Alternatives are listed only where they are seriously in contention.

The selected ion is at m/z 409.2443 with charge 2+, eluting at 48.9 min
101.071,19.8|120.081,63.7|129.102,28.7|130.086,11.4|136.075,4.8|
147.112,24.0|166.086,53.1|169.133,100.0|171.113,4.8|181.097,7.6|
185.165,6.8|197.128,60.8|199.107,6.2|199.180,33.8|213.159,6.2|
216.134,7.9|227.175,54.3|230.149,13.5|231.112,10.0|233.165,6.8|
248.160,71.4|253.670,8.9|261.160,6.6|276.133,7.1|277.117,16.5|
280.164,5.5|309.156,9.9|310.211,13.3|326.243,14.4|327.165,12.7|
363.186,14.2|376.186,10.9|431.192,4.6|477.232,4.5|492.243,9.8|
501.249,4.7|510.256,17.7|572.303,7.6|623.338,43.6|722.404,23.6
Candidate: LLVPTQF (toss-up, 55%) or ILVPTQF (long shot, 25%)
The I/L forms fit the peaks equally well.
Neutral mass: 816.474 Da
Fragment annotation for the first candidate: y1 166.086; y4 492.243; b2 227.175; b3 326.243; y2-H2O 276.133; y2-NH3 277.117; a2 199.180; int(PTQ-H2O) 309.156; int(LVP) 310.211; int(PTQ) 327.165; imm(Q) 101.071; imm(F) 120.081

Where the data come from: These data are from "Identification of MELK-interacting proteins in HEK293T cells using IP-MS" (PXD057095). Sample species: Homo sapiens. Recorded for this sample: strain: HEK293T; material: cell lysate; extract: anti-FLAG immunoprecipitate, 3×FLAG peptide eluate; time: 48 h after transfection. Enzyme used for proteolysis: trypsin. The instrument in this experiment was Q Exactive HF; ions were fragmented by HCD.